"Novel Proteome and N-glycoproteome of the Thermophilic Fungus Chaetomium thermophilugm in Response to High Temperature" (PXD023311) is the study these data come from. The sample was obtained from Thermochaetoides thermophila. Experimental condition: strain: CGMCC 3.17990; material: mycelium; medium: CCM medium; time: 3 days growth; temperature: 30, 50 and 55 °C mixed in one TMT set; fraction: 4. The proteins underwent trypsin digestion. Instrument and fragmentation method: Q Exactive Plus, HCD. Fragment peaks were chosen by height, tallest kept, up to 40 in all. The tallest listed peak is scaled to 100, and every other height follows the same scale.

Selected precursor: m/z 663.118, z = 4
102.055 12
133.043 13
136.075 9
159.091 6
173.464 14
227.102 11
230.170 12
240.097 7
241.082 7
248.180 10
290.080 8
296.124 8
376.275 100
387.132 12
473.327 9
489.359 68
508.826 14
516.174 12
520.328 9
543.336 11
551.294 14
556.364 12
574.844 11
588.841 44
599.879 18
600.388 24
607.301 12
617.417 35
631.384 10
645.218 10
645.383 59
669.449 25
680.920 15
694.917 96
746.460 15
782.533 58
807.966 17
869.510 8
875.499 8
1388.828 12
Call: (+229.16)-NLVIIPHC(+57.02)LVPEC(+57.02)EEQIK(+229.16)
Match confidence: almost certain, 99%
Theoretical neutral mass: 2648.4436 Da; Intensity explained: 81%; From protein: proline--tRNA ligase (CTHT_0036140, G0S7A3); Residues: 466-483; Species: Chaetomium thermophilum; Measured neutral mass: 2648.443 Da
Peak assignments:
102.055,imm(E)
133.043,imm(C(cam))
227.102,int. PE
230.170,whole tag
290.080,int. EC(+57.02)
376.275,y1
387.132,int. PEC(+57.02)
489.359,y2
508.826,b7++
516.174,int. PEC(+57.02)E
556.364,b3
588.841,b8++
600.388,y3-NH3
607.301,int. PHC(+57.02)LV
617.417,y3
645.218,int. PEC(+57.02)EE
645.383,b9++
669.449,b4
694.917,b10++
746.460,y4
782.533,b5
807.966,b12++
875.499,y5
1388.828,b10